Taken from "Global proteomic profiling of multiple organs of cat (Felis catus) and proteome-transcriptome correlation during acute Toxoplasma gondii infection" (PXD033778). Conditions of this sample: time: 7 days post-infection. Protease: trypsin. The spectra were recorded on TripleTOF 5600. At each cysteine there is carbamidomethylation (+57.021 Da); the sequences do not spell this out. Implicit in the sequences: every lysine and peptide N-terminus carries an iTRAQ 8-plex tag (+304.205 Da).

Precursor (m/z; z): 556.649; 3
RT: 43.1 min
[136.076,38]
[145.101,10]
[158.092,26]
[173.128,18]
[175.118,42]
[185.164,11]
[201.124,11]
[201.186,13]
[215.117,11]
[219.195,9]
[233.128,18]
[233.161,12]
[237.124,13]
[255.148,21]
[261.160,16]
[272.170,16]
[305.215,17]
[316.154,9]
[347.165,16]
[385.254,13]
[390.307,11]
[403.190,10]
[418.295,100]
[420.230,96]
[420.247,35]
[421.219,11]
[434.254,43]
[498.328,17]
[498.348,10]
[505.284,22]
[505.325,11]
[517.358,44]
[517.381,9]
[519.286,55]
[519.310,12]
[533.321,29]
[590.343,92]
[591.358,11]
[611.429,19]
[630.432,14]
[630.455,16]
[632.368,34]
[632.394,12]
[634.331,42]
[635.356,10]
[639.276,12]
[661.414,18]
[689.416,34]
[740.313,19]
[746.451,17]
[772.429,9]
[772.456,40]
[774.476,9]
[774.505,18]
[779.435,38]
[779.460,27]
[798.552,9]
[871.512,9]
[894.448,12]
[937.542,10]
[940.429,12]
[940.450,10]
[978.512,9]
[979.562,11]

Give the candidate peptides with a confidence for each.
EAEPYYLLLPR (0.99)

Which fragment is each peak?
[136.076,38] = imm. Y
[145.101,10] = ?
[158.092,26] = y1-NH3+
[173.128,18] = ?
[175.118,42] = y1+
[185.164,11] = ?
[201.124,11] = ?
[201.186,13] = ?
[215.117,11] = ?
[219.195,9] = ?
[233.128,18] = ?
[233.161,12] = ?
[237.124,13] = ?
[255.148,21] = y2-NH3+
[261.160,16] = ?
[272.170,16] = y2+
[305.215,17] = ?
[316.154,9] = ?
[347.165,16] = ?
[385.254,13] = y3+
[390.307,11] = ?
[403.190,10] = ?
[418.295,100] = ?
[420.230,96] = ?
[420.247,35] = ?
[421.219,11] = ?
[434.254,43] = b1+
[498.328,17] = y4+
[498.348,10] = ?
[505.284,22] = b2+
[505.325,11] = ?
[517.358,44] = ?
[517.381,9] = ?
[519.286,55] = ?
[519.310,12] = ?
[533.321,29] = ?
[590.343,92] = ?
[591.358,11] = ?
[611.429,19] = y5+
[630.432,14] = ?
[630.455,16] = ?
[632.368,34] = ?
[632.394,12] = ?
[634.331,42] = b3+
[635.356,10] = ?
[639.276,12] = ?
[661.414,18] = ?
[689.416,34] = ?
[740.313,19] = ?
[746.451,17] = ?
[772.429,9] = ?
[772.456,40] = ?
[774.476,9] = y6+
[774.505,18] = ?
[779.435,38] = ?
[779.460,27] = ?
[798.552,9] = ?
[871.512,9] = ?
[894.448,12] = b5+
[937.542,10] = y7+
[940.429,12] = ?
[940.450,10] = ?
[978.512,9] = ?
[979.562,11] = ?

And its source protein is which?
Autophagy protein 5 (ATG5, A0ABI7VX64), residues 31 to 41.

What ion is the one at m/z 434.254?
The peak at m/z 434.254 belongs to b1+, i.e. the first residue (E), charge 1+.

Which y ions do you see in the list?
y1, y2, y3, y4, y5, y6 and y7.

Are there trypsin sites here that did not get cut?
None.